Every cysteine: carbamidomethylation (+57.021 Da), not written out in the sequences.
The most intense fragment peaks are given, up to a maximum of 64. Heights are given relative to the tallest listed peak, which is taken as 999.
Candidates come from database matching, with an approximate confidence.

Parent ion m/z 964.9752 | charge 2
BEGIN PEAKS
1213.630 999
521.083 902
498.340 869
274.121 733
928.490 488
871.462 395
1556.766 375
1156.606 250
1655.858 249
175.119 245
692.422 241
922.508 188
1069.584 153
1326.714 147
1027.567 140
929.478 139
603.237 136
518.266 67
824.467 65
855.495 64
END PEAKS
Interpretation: ICVDDLGSFTEGHPLLR
Estimated probability: 0.99
PTMs: only the fixed ones
Molecular formula: C84H133N23O27S
Share of listed intensity explained: 63%
Protein's organism: Pseudomonas putida
Measured neutral mass: 1927.936 Da
Stretches of unproven order: I1-C2, T10-E11, G12-H13, P14-L16
Ion assignments:
175.119: y1 +R
498.340: y4 +PLL
692.422: y6 +GH
922.508: y8 +TE
1069.584: y9 +F
1156.606: y10 +S
1213.630: y11 +G
1326.714: y12 +L
1556.766: y14 +DD
274.121: b2 +IC
603.237: b5 +VDD

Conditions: The sample derives from Pseudomonas putida KT2440. Sample conditions: strain: PaW85 (KT2440 isogenic); material: whole cells; genotype: wild type; medium: M9 glucose + casamino acids; time: mid-log phase. Digest: trypsin. Recorded on LTQ Orbitrap XL.